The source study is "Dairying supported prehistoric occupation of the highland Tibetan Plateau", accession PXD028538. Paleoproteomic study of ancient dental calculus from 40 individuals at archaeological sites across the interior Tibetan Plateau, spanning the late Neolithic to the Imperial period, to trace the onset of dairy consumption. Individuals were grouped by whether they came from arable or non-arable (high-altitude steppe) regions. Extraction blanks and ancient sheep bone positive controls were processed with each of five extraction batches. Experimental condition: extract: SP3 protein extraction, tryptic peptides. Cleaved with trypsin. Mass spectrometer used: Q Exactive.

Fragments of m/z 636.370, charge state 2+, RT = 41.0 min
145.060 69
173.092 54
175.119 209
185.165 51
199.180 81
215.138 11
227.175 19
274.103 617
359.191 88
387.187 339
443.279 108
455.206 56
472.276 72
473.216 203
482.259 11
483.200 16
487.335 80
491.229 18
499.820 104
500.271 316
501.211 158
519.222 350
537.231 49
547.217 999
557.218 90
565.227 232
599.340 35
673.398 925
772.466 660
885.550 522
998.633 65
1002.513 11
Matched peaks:
y6	673.398
y7	772.466
b3	274.103
y8	885.550
b4	387.187
b5	500.271
y1	175.119
y8++	443.279
y9++	499.820
a4	359.191
internal-IL-CO	199.180
y4	487.335
a5	472.276
b2	145.060
y9	998.633
b6	599.340
internal-IL	227.175
b5-H2O	482.259
Assignment: SGEILVGEIAKR (firm, 99%)
Modifications: none
Molecular formula: C55H98N16O18
Calculated mass: 1270.7245 Da
Explained intensity: 65%
Neutral mass: 1270.725 Da
Order taken from the database: S1-G2, G7-E8, I9-K11